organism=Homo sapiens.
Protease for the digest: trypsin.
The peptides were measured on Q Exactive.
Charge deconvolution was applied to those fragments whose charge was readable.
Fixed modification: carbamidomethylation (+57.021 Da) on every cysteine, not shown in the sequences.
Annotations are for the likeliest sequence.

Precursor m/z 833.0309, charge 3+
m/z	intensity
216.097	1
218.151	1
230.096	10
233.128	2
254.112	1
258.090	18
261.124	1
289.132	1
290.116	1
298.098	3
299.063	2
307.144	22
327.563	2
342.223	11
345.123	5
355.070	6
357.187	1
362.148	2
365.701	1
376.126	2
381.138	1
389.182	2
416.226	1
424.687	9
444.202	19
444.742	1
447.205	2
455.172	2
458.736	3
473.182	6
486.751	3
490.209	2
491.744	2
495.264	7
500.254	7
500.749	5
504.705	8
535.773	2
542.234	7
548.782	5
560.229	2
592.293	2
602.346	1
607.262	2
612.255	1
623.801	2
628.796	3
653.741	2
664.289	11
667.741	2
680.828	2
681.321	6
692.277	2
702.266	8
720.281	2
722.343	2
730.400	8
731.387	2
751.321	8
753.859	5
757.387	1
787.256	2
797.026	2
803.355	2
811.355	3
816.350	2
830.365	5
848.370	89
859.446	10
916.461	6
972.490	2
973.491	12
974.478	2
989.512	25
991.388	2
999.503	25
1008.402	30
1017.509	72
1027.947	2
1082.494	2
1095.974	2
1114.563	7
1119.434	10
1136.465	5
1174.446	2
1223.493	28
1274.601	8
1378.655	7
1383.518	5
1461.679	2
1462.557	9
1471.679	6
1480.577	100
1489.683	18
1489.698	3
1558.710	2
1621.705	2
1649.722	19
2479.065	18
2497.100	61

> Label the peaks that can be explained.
{"y2 +CK": 307.144, "y3 +H": 444.202, "y4 +Y": 607.262, "y5 +G": 664.289, "y6 +S": 751.321, "y7 +P": 848.370, "y7++": 424.687, "y8 +C": 1008.402, "y8++": 504.705, "y9 +Q": 1136.465, "y10 +S": 1223.493, "y10++": 612.255, "y11 +C": 1383.518, "y11++": 692.277, "y12 +P": 1480.577, "b3 +GKR": 342.223, "b5 +PY": 602.346, "b6 +Q": 730.400, "b6++": 365.701, "b7 +E": 859.446, "b8 +G": 916.461, "b8++": 458.736, "b9 +T": 1017.509, "b10 +P": 1114.563, "b11 +C": 1274.601, "b12++ +S": 681.321, "b13 +Q": 1489.683, "b14 +C": 1649.722, "b19++": 1095.974, "y2-H2O": 289.132, "y2-NH3": 290.116, "y7-H2O": 830.365, "y8-NH3": 991.388, "y9-NH3": 1119.434, "y9-NH3++": 560.229, "y12-H2O": 1462.557, "b6-NH3++": 357.187, "b9-H2O": 999.503, "b9-H2O++": 500.254, "b9-NH3++": 500.749, "b10-H2O++": 548.782, "b11-H2O++": 628.796, "b13-H2O": 1471.679, "b14-H2O++": 816.350, "a9": 989.512, "internal SQ": 216.097, "internal PC-CO": 230.096, "internal PY-CO": 233.128, "internal PC": 258.090, "internal PY": 261.124, "internal HC": 298.098, "internal PCS": 345.123, "internal CSQ": 376.126, "internal PYQ": 389.182, "internal PCSQ": 473.182, "internal PSGYH": 542.234, "internal PSGYHC": 702.266}

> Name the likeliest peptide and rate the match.
GKRPYQEGTPCSQCPSGYHCK
Estimated probability: 99%